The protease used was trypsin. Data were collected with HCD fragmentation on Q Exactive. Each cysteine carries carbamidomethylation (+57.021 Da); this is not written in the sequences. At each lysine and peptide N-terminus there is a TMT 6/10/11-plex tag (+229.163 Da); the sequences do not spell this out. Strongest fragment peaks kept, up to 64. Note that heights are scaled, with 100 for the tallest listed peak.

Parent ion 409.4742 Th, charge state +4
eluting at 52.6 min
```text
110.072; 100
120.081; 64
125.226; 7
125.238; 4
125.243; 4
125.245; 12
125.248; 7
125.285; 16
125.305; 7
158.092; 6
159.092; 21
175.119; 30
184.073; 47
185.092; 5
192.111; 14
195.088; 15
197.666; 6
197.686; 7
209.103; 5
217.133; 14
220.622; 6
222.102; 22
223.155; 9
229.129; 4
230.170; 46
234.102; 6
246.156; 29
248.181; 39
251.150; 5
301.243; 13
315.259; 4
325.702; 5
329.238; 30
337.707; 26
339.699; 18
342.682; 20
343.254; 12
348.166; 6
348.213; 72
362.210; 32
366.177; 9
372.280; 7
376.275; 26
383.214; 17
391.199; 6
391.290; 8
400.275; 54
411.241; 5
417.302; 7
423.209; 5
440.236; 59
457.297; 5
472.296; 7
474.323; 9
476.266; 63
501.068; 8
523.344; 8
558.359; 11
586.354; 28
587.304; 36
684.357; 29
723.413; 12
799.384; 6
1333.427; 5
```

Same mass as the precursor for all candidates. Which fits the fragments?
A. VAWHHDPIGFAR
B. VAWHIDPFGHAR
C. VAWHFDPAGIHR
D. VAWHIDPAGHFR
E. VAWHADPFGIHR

Answer: B

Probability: 0.99
Fragment annotation: y1 175.119, y2 246.156, y3 383.214, y3(2+) 192.111, y4 440.236, y4(2+) 220.622, y5 587.304, y6 684.357, y6(2+) 342.682, y7 799.384, b1 329.238, b2 400.275, b3 586.354, b4 723.413, b4(2+) 362.210, b6(2+) 476.266, y1-NH3 158.092, y2-NH3 229.129, y4-NH3 423.209, a1 301.243, a2 372.280, a3 558.359, int. GH 195.088, int. HA 209.103, int. HI-CO 223.155, int. HI 251.150, int. HID 366.177, Imm-H 110.072, Imm-F 120.081, Imm-W 159.092, cleaved tag 230.170